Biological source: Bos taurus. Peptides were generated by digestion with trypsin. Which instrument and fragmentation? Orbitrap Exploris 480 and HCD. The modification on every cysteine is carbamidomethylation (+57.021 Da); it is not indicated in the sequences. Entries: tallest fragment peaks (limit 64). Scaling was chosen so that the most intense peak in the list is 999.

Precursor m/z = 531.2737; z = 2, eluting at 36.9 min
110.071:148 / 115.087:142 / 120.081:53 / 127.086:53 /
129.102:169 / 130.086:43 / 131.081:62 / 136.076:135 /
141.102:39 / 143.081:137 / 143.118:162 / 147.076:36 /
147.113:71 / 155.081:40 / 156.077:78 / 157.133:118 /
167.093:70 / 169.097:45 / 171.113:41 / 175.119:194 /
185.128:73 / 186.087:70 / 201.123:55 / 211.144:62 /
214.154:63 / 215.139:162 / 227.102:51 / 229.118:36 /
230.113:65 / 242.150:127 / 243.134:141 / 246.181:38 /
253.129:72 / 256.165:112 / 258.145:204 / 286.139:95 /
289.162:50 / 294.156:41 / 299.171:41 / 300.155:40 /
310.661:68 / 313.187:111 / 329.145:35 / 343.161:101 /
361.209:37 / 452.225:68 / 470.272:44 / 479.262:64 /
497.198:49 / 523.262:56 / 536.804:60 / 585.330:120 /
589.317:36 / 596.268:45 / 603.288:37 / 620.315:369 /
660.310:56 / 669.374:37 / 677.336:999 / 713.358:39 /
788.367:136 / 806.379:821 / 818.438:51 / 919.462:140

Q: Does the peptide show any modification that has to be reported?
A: Nope.

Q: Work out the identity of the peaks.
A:
115.09,a_2
127.09,GP-CO internal
136.08,Y immonium
141.10,PA-CO internal
143.08,b_2
155.08,GP internal
157.13,AI-CO internal
169.10,PA internal
175.12,y_1
185.13,AI internal
215.14,IE-CO internal
243.13,IE internal
256.17,b_3
289.16,y_2
300.16,IEG internal
310.66,y_5²⁺
452.23,y_3
523.26,y_4
603.29,y_5-NH3
620.32,y_5
660.31,y_6-NH3
677.34,y_6
788.37,y_7-H2O
806.38,y_7
919.46,y_8

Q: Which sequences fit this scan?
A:
1. AAIEGPAYNR, 99%

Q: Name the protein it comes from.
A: Heat shock protein beta-1 (HSPB1, Q3T149), residues 62 to 71.

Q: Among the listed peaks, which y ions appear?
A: y1, y2, y3, y4, y5, y6, y7 and y8.

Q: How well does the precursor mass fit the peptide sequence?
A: The calculated m/z comes out at 531.2724, for an error of +2.5 ppm.

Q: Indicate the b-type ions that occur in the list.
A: b2 and b3.